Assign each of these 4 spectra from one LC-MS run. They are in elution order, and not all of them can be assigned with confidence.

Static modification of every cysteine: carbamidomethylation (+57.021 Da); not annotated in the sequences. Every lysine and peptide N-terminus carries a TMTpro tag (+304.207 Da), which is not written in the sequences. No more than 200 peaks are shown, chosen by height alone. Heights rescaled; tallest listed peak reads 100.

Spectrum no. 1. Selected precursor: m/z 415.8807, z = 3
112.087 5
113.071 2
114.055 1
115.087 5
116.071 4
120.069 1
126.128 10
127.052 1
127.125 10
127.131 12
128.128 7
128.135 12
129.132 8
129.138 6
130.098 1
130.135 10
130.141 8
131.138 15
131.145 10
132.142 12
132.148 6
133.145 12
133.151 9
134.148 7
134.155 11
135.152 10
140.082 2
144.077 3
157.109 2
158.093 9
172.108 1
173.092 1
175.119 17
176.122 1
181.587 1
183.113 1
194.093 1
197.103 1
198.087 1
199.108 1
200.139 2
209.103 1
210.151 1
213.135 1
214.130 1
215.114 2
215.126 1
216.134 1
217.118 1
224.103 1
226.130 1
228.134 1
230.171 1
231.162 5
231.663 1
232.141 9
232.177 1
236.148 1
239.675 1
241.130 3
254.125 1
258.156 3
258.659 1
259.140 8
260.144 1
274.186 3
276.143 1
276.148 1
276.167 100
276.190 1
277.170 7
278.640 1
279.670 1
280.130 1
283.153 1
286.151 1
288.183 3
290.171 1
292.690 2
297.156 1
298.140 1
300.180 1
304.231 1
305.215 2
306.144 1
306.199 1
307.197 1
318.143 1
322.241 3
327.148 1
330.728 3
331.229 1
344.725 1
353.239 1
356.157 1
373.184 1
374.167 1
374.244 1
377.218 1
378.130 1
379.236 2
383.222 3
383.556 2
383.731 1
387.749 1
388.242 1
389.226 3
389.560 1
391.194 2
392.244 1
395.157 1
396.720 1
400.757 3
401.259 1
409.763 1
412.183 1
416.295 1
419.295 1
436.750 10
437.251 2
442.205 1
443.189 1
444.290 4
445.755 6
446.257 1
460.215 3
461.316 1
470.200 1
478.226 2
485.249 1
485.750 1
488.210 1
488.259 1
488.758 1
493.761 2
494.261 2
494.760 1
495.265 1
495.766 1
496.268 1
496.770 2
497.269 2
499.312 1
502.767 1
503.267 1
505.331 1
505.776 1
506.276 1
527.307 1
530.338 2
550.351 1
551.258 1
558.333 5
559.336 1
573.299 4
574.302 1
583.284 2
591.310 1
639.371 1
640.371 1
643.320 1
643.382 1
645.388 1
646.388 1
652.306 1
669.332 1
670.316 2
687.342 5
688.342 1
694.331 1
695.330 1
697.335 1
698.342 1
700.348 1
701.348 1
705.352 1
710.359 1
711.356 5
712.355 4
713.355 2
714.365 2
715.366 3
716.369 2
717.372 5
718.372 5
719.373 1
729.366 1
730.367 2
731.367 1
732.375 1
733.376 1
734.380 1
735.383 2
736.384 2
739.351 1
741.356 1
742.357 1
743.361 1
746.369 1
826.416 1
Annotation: immonium R-NH3 at 112.09 | tag reporter at 126.13 | tag reporter at 127.13 | tag reporter at 127.13 | tag reporter at 128.13 | tag reporter at 128.14 | tag reporter at 129.13 | tag reporter at 129.14 | tag reporter at 130.14 | tag reporter at 130.14 | tag reporter at 131.14 | tag reporter at 131.15 | tag reporter at 132.14 | tag reporter at 132.15 | tag reporter at 133.15 | tag reporter at 133.15 | tag reporter at 134.15 | tag reporter at 134.16 | tag reporter at 135.15 | y1-H2O at 157.11 | y1-NH3 at 158.09 | y1 at 175.12 | y1 M+1 at 176.12 | NL-CO internal at 200.14 | NL internal at 228.13 | b1^2+ at 231.16 | b1^2+ M+1 at 231.66 | y2-H2O at 258.16 | y2-NH3 at 259.14 | y2-NH3 M+1 at 260.14 | y2 at 276.17 | y2 M+1 at 277.17 | b2-NH3^2+ at 279.67 | b2^2+ at 288.18 | tag ion at 305.22 | b3^2+ at 344.73 | y3-H2O at 373.18 | y3-NH3 at 374.17 | b4-H3PO4^2+ at 379.24 | precursor-H3PO4^3+ at 383.22 | precursor-H3PO4^3+ M+1 at 383.56 | y3 at 391.19 | b5-H3PO4^2+ at 436.75 | b5-H3PO4^2+ M+1 at 437.25 | y4-H3PO4 at 460.22 | b1 at 461.32 | b2-NH3 at 558.33 | b2-NH3 M+1 at 559.34 | y5-H3PO4 at 573.30 | y5-H3PO4 M+1 at 574.30 | y6-H3PO4 at 687.34 | y6-H3PO4 M+1 at 688.34
Interpretation: RNLS(ph)DTR (prob. 99%)
Formula: C41[13C]7H86N15[15N]2O19P
Calculated mass: 1244.6199 Da
Organism: Plasmodium falciparum
Observed mass: 1244.620 Da

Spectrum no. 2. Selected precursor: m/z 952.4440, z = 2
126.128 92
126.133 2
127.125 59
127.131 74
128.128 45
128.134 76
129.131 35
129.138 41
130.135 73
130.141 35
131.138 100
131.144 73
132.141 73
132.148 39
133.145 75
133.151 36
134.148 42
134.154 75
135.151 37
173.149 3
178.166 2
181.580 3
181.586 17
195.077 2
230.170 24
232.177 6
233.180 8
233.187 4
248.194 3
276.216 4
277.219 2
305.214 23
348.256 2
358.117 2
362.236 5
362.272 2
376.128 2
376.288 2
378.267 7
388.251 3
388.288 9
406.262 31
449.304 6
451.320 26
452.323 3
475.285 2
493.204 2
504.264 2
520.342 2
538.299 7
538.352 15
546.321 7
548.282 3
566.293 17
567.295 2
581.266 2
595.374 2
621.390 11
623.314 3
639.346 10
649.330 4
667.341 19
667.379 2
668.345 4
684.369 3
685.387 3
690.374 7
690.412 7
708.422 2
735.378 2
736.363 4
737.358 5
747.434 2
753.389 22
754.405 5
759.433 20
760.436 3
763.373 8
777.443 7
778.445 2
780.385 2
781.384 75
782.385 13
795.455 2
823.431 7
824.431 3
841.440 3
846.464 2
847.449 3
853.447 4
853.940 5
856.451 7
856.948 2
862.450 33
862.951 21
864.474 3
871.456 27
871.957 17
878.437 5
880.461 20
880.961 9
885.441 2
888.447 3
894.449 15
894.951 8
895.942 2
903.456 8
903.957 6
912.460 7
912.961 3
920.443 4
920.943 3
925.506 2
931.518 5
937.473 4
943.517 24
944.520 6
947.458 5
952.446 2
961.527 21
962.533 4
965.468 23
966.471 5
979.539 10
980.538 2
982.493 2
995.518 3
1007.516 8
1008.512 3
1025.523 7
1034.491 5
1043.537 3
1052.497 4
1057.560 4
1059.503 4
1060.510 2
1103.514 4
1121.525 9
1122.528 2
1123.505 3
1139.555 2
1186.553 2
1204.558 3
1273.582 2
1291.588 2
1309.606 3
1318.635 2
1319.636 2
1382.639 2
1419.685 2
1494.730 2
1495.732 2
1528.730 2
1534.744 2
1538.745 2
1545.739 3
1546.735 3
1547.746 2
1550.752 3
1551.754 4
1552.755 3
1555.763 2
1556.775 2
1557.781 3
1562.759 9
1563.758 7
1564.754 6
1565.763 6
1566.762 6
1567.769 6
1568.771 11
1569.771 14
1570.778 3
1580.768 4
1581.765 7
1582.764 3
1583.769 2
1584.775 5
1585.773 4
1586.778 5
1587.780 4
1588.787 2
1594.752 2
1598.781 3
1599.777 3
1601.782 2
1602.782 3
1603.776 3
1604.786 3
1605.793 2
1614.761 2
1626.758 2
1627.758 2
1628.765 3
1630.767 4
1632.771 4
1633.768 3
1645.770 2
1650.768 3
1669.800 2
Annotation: tag reporter at 126.13 | tag reporter at 126.13 | tag reporter at 127.13 | tag reporter at 127.13 | tag reporter at 128.13 | tag reporter at 128.13 | tag reporter at 129.13 | tag reporter at 129.14 | tag reporter at 130.14 | tag reporter at 130.14 | tag reporter at 131.14 | tag reporter at 131.14 | tag reporter at 132.14 | tag reporter at 132.15 | tag reporter at 133.15 | tag reporter at 133.15 | tag reporter at 134.15 | tag reporter at 134.15 | tag reporter at 135.15 | tag ion at 305.21 | CTN-H2O internal at 358.12 | CTN internal at 376.13 | a1 at 378.27 | b1 at 406.26 | y1 at 451.32 | y1 M+1 at 452.32 | y2-H2O at 520.34 | a2 at 538.30 | y2 at 538.35 | b2-H2O at 548.28 | b2 at 566.29 | b2 M+1 at 567.30 | y3-CH4SO at 621.39 | a3 at 639.35 | b3-H2O at 649.33 | b3 at 667.34 | y3-H2O at 667.38 | b3 M+1 at 668.35 | y3 at 685.39 | a4 at 753.39 | y4-H3PO4 at 754.41 | b4-H2O at 763.37 | b4 at 781.38 | b4 M+1 at 782.39 | y5-H3PO4 at 841.44 | b5 at 878.44 | precursor-H3PO4^2+ at 903.46 | precursor-H3PO4^2+ M+1 at 903.96 | precursor-CH4SO^2+ at 920.44 | precursor-CH4SO^2+ M+1 at 920.94 | a6 at 937.47 | b6-H2O at 947.46 | precursor^2+ at 952.45 | b6 at 965.47 | b6 M+1 at 966.47 | y7-H3PO4 at 1025.52 | b7-H2O at 1034.49 | b7 at 1052.50 | y7-CH4SO at 1059.50 | y7-CH4SO M+1 at 1060.51 | b8-H3PO4 at 1121.53 | b8-H3PO4 M+1 at 1122.53 | y7 at 1123.51
Interpretation: TCTNPSSS(ph)M(ox)SK (prob. 98%)
Formula: C61[13C]14H129N16[15N]4O30PS2
Calculated mass: 1902.8714 Da
Organism: Plasmodium falciparum
Observed mass: 1902.873 Da

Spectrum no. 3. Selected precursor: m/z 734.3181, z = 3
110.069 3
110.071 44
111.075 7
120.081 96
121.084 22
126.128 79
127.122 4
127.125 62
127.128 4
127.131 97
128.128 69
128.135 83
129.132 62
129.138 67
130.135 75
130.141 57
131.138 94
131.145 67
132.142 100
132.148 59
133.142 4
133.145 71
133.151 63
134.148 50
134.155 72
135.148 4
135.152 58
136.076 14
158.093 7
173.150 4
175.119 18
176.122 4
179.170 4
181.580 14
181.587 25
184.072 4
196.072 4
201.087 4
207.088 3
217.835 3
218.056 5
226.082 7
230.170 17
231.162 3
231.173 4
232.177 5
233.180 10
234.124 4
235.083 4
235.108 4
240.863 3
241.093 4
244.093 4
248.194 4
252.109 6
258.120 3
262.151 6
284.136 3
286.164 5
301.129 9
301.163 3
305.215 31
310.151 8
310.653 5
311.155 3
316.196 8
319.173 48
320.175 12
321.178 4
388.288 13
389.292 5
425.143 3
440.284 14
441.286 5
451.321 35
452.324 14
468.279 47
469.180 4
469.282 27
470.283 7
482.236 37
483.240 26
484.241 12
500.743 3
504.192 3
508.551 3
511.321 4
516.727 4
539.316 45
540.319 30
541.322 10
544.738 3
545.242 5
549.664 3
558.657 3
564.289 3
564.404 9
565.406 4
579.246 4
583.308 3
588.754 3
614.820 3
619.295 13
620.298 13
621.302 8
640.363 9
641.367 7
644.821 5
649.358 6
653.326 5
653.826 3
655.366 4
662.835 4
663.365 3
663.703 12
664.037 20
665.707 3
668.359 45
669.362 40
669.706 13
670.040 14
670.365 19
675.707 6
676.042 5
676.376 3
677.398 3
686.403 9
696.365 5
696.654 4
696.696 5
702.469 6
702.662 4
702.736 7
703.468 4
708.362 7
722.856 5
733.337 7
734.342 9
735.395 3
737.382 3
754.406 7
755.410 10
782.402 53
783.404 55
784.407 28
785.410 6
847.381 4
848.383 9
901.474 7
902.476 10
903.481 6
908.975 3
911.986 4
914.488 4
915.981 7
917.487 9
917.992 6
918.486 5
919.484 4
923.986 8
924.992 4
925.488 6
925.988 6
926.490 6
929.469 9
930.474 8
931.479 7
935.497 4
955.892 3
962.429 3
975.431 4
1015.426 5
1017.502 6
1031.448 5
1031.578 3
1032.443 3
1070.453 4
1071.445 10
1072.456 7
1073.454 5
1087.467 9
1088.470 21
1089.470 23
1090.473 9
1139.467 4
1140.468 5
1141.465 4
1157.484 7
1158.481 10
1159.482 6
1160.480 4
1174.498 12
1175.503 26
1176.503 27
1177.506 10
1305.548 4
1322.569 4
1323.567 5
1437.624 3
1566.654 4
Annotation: immonium H at 110.07 | immonium H M+1 at 111.08 | immonium F at 120.08 | immonium F M+1 at 121.08 | tag reporter at 126.13 | tag reporter at 127.12 | tag reporter at 127.13 | tag reporter at 127.13 | tag reporter at 127.13 | tag reporter at 128.13 | tag reporter at 128.14 | tag reporter at 129.13 | tag reporter at 129.14 | tag reporter at 130.14 | tag reporter at 130.14 | tag reporter at 131.14 | tag reporter at 131.15 | tag reporter at 132.14 | tag reporter at 132.15 | tag reporter at 133.14 | tag reporter at 133.15 | tag reporter at 133.15 | tag reporter at 134.15 | tag reporter at 134.16 | tag reporter at 135.15 | tag reporter at 135.15 | immonium Y at 136.08 | y1-NH3 at 158.09 | y1 at 175.12 | y1 M+1 at 176.12 | AE internal at 201.09 | EN-H2O internal at 226.08 | FS internal at 235.11 | EN internal at 244.09 | NH internal at 252.11 | y2 at 262.15 | HY internal at 301.13 | y3-H2O at 301.16 | tag ion at 305.22 | y5^2+ at 310.15 | y5^2+ M+1 at 310.65 | y5^2+ M+2 at 311.16 | y3 at 319.17 | y3 M+1 at 320.18 | y3 M+2 at 321.18 | a1 at 440.28 | a1 M+1 at 441.29 | b1 at 468.28 | b1 M+1 at 469.28 | b1 M+2 at 470.28 | y4 at 482.24 | a2 at 511.32 | b2 at 539.32 | b2 M+1 at 540.32 | b2 M+2 at 541.32 | y5 at 619.30 | a3 at 640.36 | a3 M+1 at 641.37 | b3 at 668.36 | b3 M+1 at 669.36 | b3 M+2 at 670.37 | a4 at 754.41 | b4 at 782.40 | y7 at 847.38 | a5 at 901.47 | b5 at 929.47 | b5 M+1 at 930.47 | b5 M+2 at 931.48 | y10-H3PO4 at 1087.47 | y11-H3PO4 at 1174.50
Interpretation: YAENFSGS(ph)NNNHYGSR (prob. 55%) or YAENFS(ph)GSNNNHYGSR (prob. 45%)
Localization is not certain.
Organism: Plasmodium falciparum
Observed mass: 2199.932 Da

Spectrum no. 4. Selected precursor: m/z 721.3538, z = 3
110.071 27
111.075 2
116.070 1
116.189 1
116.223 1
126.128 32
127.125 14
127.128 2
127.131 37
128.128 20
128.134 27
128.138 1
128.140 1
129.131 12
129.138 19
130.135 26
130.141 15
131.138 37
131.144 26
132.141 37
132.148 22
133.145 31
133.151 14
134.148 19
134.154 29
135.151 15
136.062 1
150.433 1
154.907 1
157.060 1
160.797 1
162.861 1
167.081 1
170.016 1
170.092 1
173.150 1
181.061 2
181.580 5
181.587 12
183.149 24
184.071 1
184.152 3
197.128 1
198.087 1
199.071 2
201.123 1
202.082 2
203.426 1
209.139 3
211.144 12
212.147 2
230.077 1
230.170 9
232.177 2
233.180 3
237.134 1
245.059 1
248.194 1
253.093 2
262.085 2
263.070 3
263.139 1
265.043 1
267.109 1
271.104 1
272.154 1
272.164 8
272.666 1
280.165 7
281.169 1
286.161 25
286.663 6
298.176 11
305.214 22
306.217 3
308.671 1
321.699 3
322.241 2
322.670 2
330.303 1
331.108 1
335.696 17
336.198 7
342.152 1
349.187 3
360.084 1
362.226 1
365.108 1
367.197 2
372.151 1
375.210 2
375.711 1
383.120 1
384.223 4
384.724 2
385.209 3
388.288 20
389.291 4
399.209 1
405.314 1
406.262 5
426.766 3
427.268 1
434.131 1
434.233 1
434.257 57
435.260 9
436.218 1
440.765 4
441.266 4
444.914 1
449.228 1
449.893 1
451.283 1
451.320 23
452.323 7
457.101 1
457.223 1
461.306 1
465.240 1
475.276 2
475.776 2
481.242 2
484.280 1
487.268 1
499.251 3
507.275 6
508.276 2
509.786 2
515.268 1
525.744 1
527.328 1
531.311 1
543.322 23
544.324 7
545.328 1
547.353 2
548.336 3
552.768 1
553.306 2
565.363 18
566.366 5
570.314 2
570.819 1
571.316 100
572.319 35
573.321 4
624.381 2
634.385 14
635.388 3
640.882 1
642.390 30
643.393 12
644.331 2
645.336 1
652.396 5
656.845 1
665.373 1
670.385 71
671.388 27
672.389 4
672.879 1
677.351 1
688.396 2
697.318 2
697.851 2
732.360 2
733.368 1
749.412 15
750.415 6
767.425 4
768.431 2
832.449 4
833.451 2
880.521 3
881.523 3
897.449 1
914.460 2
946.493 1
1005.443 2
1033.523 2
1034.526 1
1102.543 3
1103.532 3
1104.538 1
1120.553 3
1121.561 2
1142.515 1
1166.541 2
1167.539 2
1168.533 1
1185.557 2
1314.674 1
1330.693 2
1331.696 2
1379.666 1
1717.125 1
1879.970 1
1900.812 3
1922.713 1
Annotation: immonium H at 110.07 | immonium H M+1 at 111.08 | tag reporter at 126.13 | tag reporter at 127.13 | tag reporter at 127.13 | tag reporter at 127.13 | tag reporter at 128.13 | tag reporter at 128.13 | tag reporter at 128.14 | tag reporter at 128.14 | tag reporter at 129.13 | tag reporter at 129.14 | tag reporter at 130.14 | tag reporter at 130.14 | tag reporter at 131.14 | tag reporter at 131.14 | tag reporter at 132.14 | tag reporter at 132.15 | tag reporter at 133.15 | tag reporter at 133.15 | tag reporter at 134.15 | tag reporter at 134.15 | tag reporter at 135.15 | PL-CO internal at 183.15 | SN-H2O internal at 184.07 | PL-CO internal M+1 at 184.15 | VP internal at 197.13 | LS internal at 201.12 | SN internal at 202.08 | HV-CO internal at 209.14 | PL internal at 211.14 | PL internal M+1 at 212.15 | HV internal at 237.13 | NM(ox) internal at 262.09 | M(ox)D internal at 263.07 | PLS-H2O internal at 280.17 | PLS-H2O internal M+1 at 281.17 | b2^2+ at 286.16 | b2^2+ M+1 at 286.66 | PLS internal at 298.18 | tag ion at 305.21 | tag ion M+1 at 306.22 | b3^2+ at 335.70 | b3^2+ M+1 at 336.20 | b4^2+ at 384.22 | b4^2+ M+1 at 384.72 | PLSS internal at 385.21 | a1 at 406.26 | b1 at 434.26 | b1 M+1 at 435.26 | b5^2+ at 440.77 | b5^2+ M+1 at 441.27 | y1 at 451.32 | y1 M+1 at 452.32 | b6-H2O^2+ at 475.28 | b6-H2O^2+ M+1 at 475.78 | b6^2+ at 484.28 | PLSSN internal at 499.25 | a2 at 543.32 | a2 M+1 at 544.32 | a2 M+2 at 545.33 | y2-H2O at 547.35 | y2-NH3 at 548.34 | b2-H2O at 553.31 | y2 at 565.36 | y2 M+1 at 566.37 | b2 at 571.32 | b2 M+1 at 572.32 | b2 M+2 at 573.32 | y3-H3PO4 at 634.39 | y3-H3PO4 M+1 at 635.39 | a3 at 642.39 | a3 M+1 at 643.39 | b3 at 670.39 | b3 M+1 at 671.39 | b3 M+2 at 672.39 | y10-H3PO4^2+ at 697.85 | y3 at 732.36 | y3 M+1 at 733.37 | b5 at 880.52 | b5 M+1 at 881.52
Interpretation: EHVPLSSNM(ox)DS(ph)NK (prob. 70%) or EHVPLS(ph)SNM(ox)DSNK (prob. 20%) or EHVPLSS(ph)NM(ox)DSNK (prob. 10%)
Localization is not certain.
Organism: Plasmodium falciparum
Observed mass: 2161.040 Da

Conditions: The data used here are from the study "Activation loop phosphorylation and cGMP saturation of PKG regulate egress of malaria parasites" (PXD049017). The specimen is from Plasmodium falciparum 3D7. Saponin-lysed schizonts, urea extraction, LysC/trypsin digestion, TMTpro 18-plex labelling, SMOAC (TiO2 and Fe-NTA) phosphopeptide enrichment, high-pH reversed-phase fractionation; nanoLC on 50 cm EASY-Spray column, Orbitrap DDA with HCD MS2 and SPS MS3. Sample details: strain: 3D7; material: schizonts; treatment: compound 2 for 2 h then washout for 15 min; extract: phosphopeptides (SMOAC TiO2 and Fe-NTA), high pH reversed-phase fraction; tmt mix: PKG-GFP control, pkg T695A and pkg T695E lines (rapamycin treated), 3 biological x 2 technical replicates; fraction: 4. Protease: trypsin. The measurements used Orbitrap Eclipse as the mass spectrometer and HCD for fragmentation.